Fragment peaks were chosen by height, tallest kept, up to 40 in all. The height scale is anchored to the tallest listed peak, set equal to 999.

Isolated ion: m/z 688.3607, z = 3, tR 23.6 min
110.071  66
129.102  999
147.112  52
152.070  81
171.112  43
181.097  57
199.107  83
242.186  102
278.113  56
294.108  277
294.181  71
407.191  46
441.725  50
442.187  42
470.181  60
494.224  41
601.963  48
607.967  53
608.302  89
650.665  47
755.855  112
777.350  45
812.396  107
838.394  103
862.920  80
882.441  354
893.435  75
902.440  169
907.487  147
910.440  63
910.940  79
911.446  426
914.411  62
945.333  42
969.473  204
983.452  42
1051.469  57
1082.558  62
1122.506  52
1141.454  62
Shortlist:
1. IKPTITSSLAHHESNH[+15.9949]FK	medium, 65%
2. another sequence or form	very low, 35%
Matched peaks: H immonium at 110.071; y1-H2O at 129.102; y1 at 147.112; b2 at 242.186; y2 at 294.181; y16^3+ at 607.967; y16^3+ isotope at 608.302; y17^3+ at 650.665; y13^2+ at 755.855; y6 at 777.350; y14^2+ at 812.396; y15^2+ at 862.920; y16-H2O^2+ at 902.440; y16^2+ at 911.446; y7 at 914.411; y8 at 1051.469; y9 at 1122.506

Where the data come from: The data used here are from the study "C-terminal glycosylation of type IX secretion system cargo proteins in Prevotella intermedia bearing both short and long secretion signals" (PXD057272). Sample from Prevotella intermedia ATCC 25611 = DSM 20706. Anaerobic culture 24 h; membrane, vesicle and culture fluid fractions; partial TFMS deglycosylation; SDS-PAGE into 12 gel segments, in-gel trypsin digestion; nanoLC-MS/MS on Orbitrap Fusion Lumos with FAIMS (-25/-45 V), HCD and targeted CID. Sample details: strain: ATCC 25611; medium: brain-heart infusion and tryptic soy broth with hemin, vitamin K and cysteine; time: 24 h growth. Peptides were generated by digestion with trypsin. Measured on Orbitrap Fusion Lumos.